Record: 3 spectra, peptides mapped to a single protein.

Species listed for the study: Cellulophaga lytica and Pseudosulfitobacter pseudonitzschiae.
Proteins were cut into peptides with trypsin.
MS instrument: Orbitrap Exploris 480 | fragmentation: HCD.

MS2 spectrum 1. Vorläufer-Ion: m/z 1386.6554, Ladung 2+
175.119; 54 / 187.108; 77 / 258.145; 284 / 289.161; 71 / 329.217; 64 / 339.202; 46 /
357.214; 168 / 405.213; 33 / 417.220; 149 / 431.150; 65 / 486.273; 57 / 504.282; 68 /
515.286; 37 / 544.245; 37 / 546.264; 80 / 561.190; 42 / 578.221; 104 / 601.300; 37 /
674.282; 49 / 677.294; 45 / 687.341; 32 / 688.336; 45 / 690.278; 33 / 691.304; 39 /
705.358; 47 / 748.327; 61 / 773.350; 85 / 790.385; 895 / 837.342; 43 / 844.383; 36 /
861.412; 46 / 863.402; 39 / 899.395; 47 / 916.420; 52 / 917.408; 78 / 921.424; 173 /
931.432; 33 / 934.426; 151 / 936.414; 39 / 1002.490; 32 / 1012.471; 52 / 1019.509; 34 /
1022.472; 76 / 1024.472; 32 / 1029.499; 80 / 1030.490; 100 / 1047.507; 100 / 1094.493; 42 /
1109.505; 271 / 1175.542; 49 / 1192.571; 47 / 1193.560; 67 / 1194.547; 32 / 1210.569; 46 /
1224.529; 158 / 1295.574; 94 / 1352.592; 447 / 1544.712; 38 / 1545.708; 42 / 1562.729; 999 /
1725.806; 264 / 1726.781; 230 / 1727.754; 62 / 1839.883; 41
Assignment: SVAVFNSNDIYPIGADSTMPFEQNR - confident, 99%
Assignments:
175.12  y1
187.11  b2
258.15  b3
289.16  y2
329.22  a4
339.20  b4-H2O
357.21  b4
417.22  y3
431.15  internal-NSND
486.27  b5-H2O
504.28  b5
546.26  y4
601.30  b6-NH3
687.34  b7-H2O
688.34  b7-NH3
705.36  b7
790.39  y6
863.40  y15^2
916.42  b9-H2O
917.41  b9-NH3
921.42  y7
934.43  b9
1022.47  y8
1029.50  b10-H2O
1030.49  b10-NH3
1047.51  b10
1109.51  y9
1192.57  b11-H2O
1210.57  b11
1224.53  y10
1295.57  y11
1352.59  y12
1544.71  y14-H2O
1545.71  y14-NH3
1562.73  y14
1725.81  y15

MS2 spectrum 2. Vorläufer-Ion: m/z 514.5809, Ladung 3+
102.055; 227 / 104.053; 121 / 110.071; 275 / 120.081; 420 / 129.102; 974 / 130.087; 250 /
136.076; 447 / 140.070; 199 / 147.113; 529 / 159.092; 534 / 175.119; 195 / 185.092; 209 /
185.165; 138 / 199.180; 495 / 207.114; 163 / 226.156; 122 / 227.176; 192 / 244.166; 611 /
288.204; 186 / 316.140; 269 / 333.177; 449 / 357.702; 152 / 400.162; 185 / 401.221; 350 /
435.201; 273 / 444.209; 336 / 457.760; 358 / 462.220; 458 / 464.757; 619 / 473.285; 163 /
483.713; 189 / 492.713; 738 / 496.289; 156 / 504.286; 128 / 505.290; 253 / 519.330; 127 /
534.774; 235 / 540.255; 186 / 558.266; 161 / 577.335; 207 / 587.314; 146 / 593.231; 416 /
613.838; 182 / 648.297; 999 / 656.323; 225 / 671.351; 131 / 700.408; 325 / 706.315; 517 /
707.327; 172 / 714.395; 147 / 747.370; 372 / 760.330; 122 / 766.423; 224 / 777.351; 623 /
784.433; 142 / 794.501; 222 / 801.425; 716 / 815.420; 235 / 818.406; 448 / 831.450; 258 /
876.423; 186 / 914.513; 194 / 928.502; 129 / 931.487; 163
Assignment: ETNEHIAVWEGEK - confident, 99%
Assignments:
102.06  a1
110.07  Imm-H
129.10  y1-H2O
130.09  y1-NH3
147.11  y1
159.09  Imm-W
316.14  y5-NH3^2
333.18  y3
444.21  y4-H2O
462.22  y4
534.77  y9^2
593.23  b5-H2O
648.30  y5
656.32  y11^2
706.32  b6-H2O
747.37  y6
777.35  b7-H2O
818.41  y7
876.42  b8-H2O
931.49  y8

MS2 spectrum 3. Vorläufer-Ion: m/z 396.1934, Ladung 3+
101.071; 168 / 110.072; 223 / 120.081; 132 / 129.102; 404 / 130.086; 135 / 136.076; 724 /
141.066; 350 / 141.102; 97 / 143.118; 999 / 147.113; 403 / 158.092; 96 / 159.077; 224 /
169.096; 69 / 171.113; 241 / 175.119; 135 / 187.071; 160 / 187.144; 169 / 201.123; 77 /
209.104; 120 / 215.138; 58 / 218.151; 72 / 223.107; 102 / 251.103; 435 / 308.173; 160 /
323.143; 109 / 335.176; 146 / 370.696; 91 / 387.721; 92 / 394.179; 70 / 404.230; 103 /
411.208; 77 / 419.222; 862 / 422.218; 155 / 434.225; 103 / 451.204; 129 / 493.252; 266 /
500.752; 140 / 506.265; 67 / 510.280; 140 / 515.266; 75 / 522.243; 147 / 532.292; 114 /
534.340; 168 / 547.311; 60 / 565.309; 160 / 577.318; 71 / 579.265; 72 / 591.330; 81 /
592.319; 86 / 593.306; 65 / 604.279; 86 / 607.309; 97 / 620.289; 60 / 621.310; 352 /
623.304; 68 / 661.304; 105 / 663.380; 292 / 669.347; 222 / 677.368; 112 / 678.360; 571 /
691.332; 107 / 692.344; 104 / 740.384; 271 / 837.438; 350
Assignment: ADYPAHQWAK - confident, 99%
Assignments:
101.07  Imm-Q
110.07  Imm-H
129.10  y1-H2O
130.09  y1-NH3
136.08  Imm-Y
147.11  y1
159.08  a2
187.07  b2
201.12  y2-NH3
218.15  y2
335.18  y5^2
370.70  y6^2
404.23  y3
419.22  y7^2
500.75  y8^2
515.27  y4-NH3
532.29  y4
669.35  y5
691.33  internal-PAHQWA
740.38  y6
837.44  y7

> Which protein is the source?
Xaa-Pro aminopeptidase (Celly_1399, F0RHW2, Cellulophaga lytica).

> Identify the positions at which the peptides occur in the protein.
SVAVFNSNDIYPIGADSTMPFEQNR (26-50), ETNEHIAVWEGEK (84-96), ADYPAHQWAK (158-167).

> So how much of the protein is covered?
11%, that is 48 of 431 residues.